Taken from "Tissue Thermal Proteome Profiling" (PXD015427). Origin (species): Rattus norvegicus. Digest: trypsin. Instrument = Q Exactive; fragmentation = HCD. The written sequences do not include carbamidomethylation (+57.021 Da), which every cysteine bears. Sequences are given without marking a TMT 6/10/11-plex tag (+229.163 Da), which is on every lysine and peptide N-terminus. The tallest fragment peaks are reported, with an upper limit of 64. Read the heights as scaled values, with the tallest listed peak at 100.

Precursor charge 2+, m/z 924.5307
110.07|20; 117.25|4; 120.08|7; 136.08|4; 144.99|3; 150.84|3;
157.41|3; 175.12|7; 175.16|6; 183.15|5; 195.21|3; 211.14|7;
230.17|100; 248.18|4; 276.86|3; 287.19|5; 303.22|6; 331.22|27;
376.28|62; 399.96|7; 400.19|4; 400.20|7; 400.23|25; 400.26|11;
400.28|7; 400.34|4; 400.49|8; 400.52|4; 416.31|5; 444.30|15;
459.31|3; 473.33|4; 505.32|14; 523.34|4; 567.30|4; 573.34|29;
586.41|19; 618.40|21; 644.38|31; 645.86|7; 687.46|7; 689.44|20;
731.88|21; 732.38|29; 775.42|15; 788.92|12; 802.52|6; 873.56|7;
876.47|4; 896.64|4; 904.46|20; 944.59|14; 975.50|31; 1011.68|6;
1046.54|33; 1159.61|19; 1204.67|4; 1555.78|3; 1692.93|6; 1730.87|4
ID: TLEAMEAALALEK [high]
Error: -0.6 ppm
Measured neutral mass: 1847.047 Da
Order not shown by the fragments: none
Peak identities:
- 230.17: whole tag
- 303.22: a1
- 331.22: b1
- 376.28: y1
- 416.31: a2
- 444.30: b2
- 505.32: y2
- 573.34: b3
- 618.40: y3
- 644.38: b4
- 689.44: y4
- 775.42: b5
- 802.52: y5
- 873.56: y6
- 876.47: a6
- 904.46: b6
- 944.59: y7
- 975.50: b7
- 1046.54: b8
- 1159.61: b9
- 1204.67: y9